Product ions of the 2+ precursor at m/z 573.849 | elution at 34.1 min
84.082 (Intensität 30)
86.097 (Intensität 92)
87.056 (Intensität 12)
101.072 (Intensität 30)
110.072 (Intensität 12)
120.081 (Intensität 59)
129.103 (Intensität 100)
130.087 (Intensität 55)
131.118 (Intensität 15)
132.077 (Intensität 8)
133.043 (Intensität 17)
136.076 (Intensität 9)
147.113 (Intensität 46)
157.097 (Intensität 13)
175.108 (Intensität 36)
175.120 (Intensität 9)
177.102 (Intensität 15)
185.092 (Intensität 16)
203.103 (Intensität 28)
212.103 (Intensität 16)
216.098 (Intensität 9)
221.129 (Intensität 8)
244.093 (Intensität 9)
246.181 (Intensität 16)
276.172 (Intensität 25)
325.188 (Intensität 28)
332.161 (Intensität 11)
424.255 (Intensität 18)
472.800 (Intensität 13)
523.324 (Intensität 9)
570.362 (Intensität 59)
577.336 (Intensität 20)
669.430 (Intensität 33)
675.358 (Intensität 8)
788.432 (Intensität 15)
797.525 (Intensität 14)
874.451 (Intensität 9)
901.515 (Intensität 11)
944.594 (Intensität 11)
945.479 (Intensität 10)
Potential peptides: {"TTFKVPNLVK": 0.99}
Elemental formula: C54H91N13O14
Measured neutral mass: 1145.683 Da
Fragment annotation: imm K-17 at 84.082; imm L/I at 86.097; imm N at 87.056; imm F at 120.081; y1-18 at 129.103; y1-17 at 130.087; y1 at 147.113; a2 at 175.108; b2-18 at 185.092; b2 at 203.103; int(PN) at 212.103; y2 at 246.181; int(FK) at 276.172; int(PNL) at 325.188; b3-18 at 332.161; int(VPNL) at 424.255; y8^2 at 472.800; y9^2 at 523.324; y5 at 570.362; b5 at 577.336; y6 at 669.430; b7 at 788.432; y7 at 797.525; b8 at 901.515; y8 at 944.594

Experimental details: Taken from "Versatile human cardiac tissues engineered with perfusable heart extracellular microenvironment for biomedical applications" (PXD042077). Species sampled: Sus scrofa domesticus. Experimental condition: material: decellularized heart extracellular matrix hydrogel. The proteins were cleaved with trypsin. Fragmentation: HCD; instrument: Q Exactive HF.